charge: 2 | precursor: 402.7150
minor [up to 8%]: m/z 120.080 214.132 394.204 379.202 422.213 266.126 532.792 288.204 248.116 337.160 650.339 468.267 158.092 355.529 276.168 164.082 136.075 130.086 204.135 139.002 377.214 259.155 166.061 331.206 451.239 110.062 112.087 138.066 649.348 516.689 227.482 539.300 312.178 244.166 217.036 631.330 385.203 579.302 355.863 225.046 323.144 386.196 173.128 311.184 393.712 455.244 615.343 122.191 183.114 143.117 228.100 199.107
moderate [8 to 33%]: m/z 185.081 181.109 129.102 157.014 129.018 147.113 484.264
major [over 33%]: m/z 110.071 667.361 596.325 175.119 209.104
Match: HQGVHAR
Probability correct: 0.90
Modified residues: none
Theoretical neutral mass: 803.4151 Da
Precursor mass error: +0.5 ppm
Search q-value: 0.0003
Protein match: Zinc finger protein 319 (ZNF319, G3N1Z7)
Protein positions: 536-542
Order not fixed by the main ion series: H5-A6
Fragment matches: H immonium (110.07) | R-NH3 immonium (112.09) | y1-NH3 (158.09) | y1 (175.12) | int(HA-CO) (181.11) | int(HA) (209.10) | b2-H2O (248.12) | b2 (266.13) | b3 (323.14) | precursor-H2O^2 (393.71) | precursor-NH3^2 (394.20) | b4 (422.21) | y5 (539.30) | y6-NH3 (650.34) | y6 (667.36)

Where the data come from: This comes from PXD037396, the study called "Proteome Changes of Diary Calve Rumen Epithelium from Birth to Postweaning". The sample under study is from Bos taurus. Sample conditions: strain: Holstein; material: rumen epithelium. Protease used: trypsin. Instrument and fragmentation method: Q Exactive HF, HCD.